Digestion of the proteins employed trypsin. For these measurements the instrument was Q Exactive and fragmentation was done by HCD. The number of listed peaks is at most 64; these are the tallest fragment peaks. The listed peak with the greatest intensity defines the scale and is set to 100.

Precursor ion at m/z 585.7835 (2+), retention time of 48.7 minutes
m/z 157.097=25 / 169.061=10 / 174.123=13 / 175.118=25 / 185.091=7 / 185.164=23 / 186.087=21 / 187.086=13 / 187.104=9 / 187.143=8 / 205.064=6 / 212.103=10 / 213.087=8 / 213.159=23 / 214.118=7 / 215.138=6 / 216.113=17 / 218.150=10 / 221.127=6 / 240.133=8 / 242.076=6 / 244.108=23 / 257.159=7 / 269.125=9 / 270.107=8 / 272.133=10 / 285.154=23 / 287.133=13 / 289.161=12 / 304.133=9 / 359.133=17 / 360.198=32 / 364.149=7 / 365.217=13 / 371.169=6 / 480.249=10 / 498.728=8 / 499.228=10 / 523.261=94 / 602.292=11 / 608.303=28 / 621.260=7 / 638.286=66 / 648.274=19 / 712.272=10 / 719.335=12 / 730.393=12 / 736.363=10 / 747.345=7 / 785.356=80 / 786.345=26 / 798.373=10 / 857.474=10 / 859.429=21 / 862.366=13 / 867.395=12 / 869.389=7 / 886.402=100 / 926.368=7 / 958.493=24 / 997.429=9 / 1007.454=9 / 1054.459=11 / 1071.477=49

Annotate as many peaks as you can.
175.118 is y1 | 289.161 is y2 | 360.198 is y3 | 523.261 is y4 | 638.286 is y5 | 785.356 is y6 | 886.402 is y7 | 1071.477 is y9 | 157.097 is b2 | 285.154 is b3 | 272.133 is y2-NH3 | 621.260 is y5-NH3 | 997.429 is y8-NH3 | 498.728 is y8-H2O^2 | 1054.459 is y9-NH3 | 257.159 is a3 | 186.087 is int GQ | 269.125 is int GQT-H2O | 287.133 is int GQT | 364.149 is int TFD

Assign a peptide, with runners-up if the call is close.
VGQTFDYANR, probability 0.90

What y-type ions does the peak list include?
y1, y2, y3, y4, y5, y6, y7 and y9.

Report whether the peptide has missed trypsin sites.
Missed cleavages: none.